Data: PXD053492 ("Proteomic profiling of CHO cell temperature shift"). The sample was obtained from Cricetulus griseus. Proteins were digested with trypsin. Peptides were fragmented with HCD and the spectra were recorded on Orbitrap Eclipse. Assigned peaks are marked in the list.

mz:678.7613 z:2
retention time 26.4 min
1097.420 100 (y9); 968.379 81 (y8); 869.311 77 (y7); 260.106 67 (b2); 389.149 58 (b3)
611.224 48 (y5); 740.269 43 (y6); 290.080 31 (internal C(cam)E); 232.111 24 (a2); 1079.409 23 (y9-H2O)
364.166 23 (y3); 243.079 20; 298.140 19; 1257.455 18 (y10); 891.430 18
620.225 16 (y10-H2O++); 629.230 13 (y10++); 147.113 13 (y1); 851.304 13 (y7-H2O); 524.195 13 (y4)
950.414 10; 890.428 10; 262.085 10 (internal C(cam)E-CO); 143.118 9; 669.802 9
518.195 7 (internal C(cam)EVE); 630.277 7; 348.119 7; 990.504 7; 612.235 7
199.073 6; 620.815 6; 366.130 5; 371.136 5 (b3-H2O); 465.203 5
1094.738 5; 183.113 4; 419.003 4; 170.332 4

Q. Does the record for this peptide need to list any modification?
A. Yes, record carbamidomethylation on C2, carbamidomethylation on C8 and carbamidomethylation on C10.

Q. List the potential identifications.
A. VC(cam)EVEESC(cam)GC(cam)K
Certainty: 0.99
Also possible: none found

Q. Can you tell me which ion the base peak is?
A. The ion y9 gives the peak at m/z 1097.420; it corresponds to the last 9 residues (EVEESCGCK), charge 1+.

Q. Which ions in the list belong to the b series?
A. b2 and b3.